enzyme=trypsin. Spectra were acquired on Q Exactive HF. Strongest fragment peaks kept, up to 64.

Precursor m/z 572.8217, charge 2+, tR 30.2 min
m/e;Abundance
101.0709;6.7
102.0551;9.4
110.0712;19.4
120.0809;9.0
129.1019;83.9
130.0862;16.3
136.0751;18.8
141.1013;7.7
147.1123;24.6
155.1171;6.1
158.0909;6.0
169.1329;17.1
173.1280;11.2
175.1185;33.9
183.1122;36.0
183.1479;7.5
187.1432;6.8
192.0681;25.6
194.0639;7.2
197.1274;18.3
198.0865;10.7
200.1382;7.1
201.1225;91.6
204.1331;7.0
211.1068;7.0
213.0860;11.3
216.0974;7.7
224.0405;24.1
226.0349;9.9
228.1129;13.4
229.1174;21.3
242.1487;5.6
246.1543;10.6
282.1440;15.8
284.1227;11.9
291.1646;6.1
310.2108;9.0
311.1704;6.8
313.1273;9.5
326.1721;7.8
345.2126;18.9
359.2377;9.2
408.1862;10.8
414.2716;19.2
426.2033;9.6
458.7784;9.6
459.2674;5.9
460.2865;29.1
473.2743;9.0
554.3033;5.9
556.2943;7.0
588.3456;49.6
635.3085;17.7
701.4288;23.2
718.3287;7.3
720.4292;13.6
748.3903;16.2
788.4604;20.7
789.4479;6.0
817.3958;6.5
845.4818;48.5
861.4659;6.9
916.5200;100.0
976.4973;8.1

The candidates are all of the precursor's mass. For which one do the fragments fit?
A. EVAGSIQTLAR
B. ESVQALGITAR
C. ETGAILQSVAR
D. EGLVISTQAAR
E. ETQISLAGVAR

EVAGSIQTLAR, listed as A.

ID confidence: almost certain
Explained peaks: 916.5200 (y9) | 201.1225 (a2) | 588.3456 (y5) | 845.4818 (y8) | 175.1185 (y1) | 460.2865 (y4) | 701.4288 (y6) | 229.1174 (b2) | 788.4604 (y7) | 282.1440 (b3-H2O) | 198.0865 (internal AGS-H2O) | 246.1543 (y2) | 102.0551 (a1) | 359.2377 (y3) | 216.0974 (internal AGS) | 211.1068 (b2-H2O) | 101.0709 (imm. Q) | 158.0909 (y1-NH3) | 242.1487 (internal IQ)